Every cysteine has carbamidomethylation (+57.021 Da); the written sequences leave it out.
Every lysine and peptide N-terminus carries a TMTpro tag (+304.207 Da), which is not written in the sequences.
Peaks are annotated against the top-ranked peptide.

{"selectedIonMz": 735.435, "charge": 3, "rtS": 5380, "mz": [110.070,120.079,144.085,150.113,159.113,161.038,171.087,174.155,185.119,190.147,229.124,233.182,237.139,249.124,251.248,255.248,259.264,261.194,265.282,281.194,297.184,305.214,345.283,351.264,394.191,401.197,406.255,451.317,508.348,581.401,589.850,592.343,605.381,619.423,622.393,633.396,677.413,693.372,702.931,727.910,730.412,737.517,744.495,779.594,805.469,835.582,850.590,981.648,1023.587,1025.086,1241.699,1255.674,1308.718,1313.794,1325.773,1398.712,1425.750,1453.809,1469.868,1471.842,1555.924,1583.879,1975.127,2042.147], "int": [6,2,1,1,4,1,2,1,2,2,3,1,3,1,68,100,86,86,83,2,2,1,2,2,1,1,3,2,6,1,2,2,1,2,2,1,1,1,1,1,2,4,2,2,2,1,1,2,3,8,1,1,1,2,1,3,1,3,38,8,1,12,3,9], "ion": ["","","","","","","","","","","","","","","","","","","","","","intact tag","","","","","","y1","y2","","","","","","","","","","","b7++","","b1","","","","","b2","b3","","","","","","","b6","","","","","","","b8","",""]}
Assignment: KIMQTDEEIGK (prob. 90%)
Modifications: only the fixed ones
Formula: C78[13C]21H169N17[15N]6O29S
Monoisotopic mass: 2203.2704 Da
Intensity explained: 5%
Bond coverage: 8 of 10
Order taken from the database: Q4-D6

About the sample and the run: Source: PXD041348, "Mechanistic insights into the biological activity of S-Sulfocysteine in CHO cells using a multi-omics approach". The sample originates from Cricetulus griseus. Experimental condition: run type: fraction series; strain: CHO-K1 GS; material: cells; extract: tryptic peptides, high pH reversed-phase fraction; fraction: fraction 3. Peptides were produced with trypsin as the protease. Instrument = timsTOF Pro.